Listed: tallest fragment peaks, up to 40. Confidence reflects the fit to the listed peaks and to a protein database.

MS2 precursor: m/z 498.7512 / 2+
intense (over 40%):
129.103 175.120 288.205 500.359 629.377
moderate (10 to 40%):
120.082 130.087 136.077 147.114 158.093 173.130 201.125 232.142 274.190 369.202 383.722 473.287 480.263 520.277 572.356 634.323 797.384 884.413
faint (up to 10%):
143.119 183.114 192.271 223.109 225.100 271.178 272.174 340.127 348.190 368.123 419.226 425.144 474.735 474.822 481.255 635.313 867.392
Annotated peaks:
ion	m/z
y1	175.12
y2	274.19
y4	473.29
y5	572.36
y6	629.38
y7++	383.72
b3	368.12
b4	425.14
y1-NH3	158.09
a3	340.13
Putative IDs:
1) (fo)-DSHGVAQVR (tentative)
2) DS(fo)HGVAQVR (speculative)
Localization is not certain.
Protein: Small ribosomal subunit protein uS15 (RPS13, P62277)
Position in protein: 56-64
Species: Homo sapiens

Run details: Organism: Homo sapiens. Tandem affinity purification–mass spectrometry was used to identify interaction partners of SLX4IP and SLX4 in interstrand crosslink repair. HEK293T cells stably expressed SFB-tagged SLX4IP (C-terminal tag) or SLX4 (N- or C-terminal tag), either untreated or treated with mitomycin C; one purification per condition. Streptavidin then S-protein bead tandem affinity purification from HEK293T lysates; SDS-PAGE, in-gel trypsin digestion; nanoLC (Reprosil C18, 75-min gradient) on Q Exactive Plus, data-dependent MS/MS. The proteins underwent trypsin digestion. Peptide fragmentation: HCD.